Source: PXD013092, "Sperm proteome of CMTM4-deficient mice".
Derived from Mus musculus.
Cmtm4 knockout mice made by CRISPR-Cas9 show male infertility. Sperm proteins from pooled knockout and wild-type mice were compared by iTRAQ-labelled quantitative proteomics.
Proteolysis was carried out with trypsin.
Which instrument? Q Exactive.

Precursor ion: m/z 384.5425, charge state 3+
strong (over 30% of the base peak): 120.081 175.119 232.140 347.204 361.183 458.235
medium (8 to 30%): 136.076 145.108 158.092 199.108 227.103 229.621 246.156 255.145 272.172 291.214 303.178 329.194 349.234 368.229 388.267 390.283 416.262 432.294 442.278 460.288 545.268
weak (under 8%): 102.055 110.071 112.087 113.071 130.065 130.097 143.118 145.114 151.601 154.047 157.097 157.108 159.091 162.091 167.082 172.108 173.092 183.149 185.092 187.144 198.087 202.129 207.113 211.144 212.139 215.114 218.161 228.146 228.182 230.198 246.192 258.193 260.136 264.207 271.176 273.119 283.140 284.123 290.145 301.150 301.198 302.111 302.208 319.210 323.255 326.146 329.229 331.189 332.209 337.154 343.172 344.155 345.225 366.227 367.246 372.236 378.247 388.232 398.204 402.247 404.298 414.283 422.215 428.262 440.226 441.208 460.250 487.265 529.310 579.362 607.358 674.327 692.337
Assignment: [+144.1021]-TTIFSPEGR - almost certain, 99%
Modifications: an iTRAQ 4-plex tag on the N-terminus | Molecular formula: C48[13C]3H82N13[15N]O16 | Monoisotopic mass: 1150.6104 Da | Bond coverage: 8 of 8 | Taxon: Mus musculus | Observed mass: 1150.606 Da | Order not shown by the fragments: none
Fragment ions:
102.055  immonium E
112.087  immonium R-NH3
120.081  immonium F
145.108  whole tag
157.097  internal-SP-CO
157.108  y1-H2O+
158.092  y1-NH3+
167.082  internal-SP-H2O
175.119  y1+
185.092  internal-SP
199.108  internal-PE-CO
215.114  y2-NH3+
218.161  a1+
227.103  internal-PE
229.621  y4++
232.140  y2+
246.156  b1+
284.123  internal-PEG
319.210  a2+
329.194  b2-H2O+
343.172  y3-H2O+
344.155  y3-NH3+
347.204  b2+
361.183  y3+
432.294  a3+
440.226  y4-H2O+
441.208  y4-NH3+
442.278  b3-H2O+
458.235  y4+
460.288  b3+
545.268  y5+
579.362  a4+
607.358  b4+
674.327  y6-H2O+
692.337  y6+